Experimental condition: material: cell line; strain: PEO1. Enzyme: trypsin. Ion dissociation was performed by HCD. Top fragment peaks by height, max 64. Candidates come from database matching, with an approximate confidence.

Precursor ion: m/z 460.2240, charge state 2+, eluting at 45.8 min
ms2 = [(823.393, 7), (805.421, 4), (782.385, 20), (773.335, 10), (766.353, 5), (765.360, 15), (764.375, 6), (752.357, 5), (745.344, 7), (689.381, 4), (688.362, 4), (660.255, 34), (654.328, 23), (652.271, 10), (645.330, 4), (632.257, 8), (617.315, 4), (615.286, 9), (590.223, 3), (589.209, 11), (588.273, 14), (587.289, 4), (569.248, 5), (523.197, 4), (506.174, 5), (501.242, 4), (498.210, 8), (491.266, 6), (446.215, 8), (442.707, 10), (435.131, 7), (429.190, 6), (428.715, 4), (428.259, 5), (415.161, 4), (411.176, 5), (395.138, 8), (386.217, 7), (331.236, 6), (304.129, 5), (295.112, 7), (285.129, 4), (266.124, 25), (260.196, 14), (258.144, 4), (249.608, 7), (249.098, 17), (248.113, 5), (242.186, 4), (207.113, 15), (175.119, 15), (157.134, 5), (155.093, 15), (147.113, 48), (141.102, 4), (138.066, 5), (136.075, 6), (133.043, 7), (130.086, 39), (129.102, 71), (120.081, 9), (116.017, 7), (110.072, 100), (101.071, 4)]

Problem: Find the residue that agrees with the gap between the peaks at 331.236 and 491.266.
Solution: A gap of 160.030 fits cysteine (C) with carbamidomethylation, residue mass 160.031.

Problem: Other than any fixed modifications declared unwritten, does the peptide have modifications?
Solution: Yes; carbamidomethylation on C4.

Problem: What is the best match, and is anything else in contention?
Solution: HQYC(cam)ALK (confident)

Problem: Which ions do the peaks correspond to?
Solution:
101.071 immonium Q
110.072 immonium H
129.102 y1-18
130.086 y1-17
133.043 immonium C(cam)
136.075 immonium Y
147.113 y1
242.186 y2-18
248.113 b2-18
249.098 b2-17
260.196 y2
266.124 b2
295.112 b4^2
331.236 y3
395.138 int(YC(cam)A)
411.176 b3-18
429.190 b3
491.266 y4
523.197 int(QYC(cam)A)
632.257 a5
654.328 y5
660.255 b5
745.344 a6
765.360 y6-17
773.335 b6
782.385 y6

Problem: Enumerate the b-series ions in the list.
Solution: b2, b3, b4, b5 and b6.

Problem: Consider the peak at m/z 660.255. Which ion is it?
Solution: m/z 660.255 = b5; the first 5 residues (HQYCA), charge 1+.

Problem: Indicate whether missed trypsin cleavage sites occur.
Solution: No missed sites.